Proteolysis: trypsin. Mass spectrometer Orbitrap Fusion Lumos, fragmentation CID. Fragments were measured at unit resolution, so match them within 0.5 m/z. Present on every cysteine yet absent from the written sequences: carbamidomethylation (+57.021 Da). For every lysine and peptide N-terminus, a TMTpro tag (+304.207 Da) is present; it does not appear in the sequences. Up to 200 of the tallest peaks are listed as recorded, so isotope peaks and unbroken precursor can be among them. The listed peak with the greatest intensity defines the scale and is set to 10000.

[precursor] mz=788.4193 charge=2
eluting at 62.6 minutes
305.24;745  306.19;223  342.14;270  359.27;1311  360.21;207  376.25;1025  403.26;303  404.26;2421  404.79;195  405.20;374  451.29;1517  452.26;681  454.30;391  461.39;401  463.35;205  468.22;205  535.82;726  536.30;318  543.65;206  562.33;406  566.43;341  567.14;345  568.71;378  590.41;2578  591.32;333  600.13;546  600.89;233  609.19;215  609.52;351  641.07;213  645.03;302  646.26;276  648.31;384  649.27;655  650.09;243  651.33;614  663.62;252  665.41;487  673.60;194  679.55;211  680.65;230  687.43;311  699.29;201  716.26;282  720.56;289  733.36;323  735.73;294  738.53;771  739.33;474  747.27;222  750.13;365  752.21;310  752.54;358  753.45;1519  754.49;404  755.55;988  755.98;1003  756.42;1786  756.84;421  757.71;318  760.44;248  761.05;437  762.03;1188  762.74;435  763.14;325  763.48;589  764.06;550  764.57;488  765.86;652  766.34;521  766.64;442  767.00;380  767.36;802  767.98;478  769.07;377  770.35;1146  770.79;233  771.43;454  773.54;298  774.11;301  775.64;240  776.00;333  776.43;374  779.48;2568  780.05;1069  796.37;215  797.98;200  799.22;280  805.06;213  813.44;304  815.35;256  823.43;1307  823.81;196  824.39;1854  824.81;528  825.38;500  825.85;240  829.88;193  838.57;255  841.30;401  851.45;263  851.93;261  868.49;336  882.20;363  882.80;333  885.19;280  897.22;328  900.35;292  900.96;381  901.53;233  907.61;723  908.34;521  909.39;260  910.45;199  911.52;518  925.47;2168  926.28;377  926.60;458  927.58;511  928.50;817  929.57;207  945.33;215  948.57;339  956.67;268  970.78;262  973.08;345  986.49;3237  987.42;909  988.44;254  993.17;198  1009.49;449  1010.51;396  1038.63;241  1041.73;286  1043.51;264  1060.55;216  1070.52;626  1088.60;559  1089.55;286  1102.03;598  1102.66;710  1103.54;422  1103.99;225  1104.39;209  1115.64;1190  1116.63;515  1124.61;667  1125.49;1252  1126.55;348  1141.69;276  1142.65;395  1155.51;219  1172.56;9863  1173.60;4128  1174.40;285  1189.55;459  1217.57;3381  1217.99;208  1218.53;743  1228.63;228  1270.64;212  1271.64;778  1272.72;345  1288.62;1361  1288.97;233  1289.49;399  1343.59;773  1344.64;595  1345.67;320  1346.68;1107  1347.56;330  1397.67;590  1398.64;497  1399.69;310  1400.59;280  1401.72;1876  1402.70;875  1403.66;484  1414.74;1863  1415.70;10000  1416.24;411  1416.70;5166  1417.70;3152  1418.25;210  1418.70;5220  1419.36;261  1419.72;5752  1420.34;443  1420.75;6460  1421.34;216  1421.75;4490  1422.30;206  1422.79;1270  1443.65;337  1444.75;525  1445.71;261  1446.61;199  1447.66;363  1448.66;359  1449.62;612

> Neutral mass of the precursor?
1574.824 Da, from (m/z − 1.00728) × 2.

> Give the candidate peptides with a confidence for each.
VGEYATYEAIR
Certainty: secure, 99%
Competing matches: none

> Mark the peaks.
359.27 → y3
360.21 → y3 13C
376.25 → a1
404.26 → b1
461.39 → b2
562.33 → a3
590.41 → b3
591.32 → b3 13C
651.33 → y5
753.45 → b4
754.49 → b4 13C
779.48 → parent-H2O 2+
823.43 → y7
824.39 → b5
925.47 → b6
926.28 → b6 13C
986.49 → y8
987.42 → y8 13C
1070.52 → b7-H2O
1088.60 → b7
1089.55 → b7 13C
1115.64 → y9
1116.63 → y9 13C
1172.56 → y10
1173.60 → y10 13C
1217.57 → b8
1270.64 → b9-H2O
1288.62 → b9
1401.72 → b10
1402.70 → b10 13C

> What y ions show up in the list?
y3, y5, y7, y8, y9 and y10.